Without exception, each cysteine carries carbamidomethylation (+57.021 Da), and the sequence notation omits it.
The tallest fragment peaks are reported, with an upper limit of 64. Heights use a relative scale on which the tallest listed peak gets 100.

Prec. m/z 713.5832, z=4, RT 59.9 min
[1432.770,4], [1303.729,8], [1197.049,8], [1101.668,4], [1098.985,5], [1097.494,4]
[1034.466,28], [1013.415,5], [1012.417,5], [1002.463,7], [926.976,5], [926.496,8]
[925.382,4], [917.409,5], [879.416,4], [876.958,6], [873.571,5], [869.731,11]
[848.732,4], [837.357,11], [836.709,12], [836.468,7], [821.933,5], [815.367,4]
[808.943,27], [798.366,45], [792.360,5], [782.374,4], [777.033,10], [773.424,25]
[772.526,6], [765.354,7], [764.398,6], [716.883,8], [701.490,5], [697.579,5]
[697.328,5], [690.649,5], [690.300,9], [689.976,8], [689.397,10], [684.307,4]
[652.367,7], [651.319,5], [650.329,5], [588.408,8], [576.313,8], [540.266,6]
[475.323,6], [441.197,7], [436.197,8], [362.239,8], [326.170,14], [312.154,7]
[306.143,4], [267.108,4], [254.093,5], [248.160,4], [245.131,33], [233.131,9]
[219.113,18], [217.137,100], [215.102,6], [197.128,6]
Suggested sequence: not identified

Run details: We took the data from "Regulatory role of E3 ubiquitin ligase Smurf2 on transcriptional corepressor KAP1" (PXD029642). The sample analysed here came from Homo sapiens. The sample: strain: HEK293T; material: cells; genotype: FLAG-KAP1 overexpression. Proteins were subjected to digestion with trypsin. Spectra were acquired by HCD fragmentation; the instrument was Q Exactive.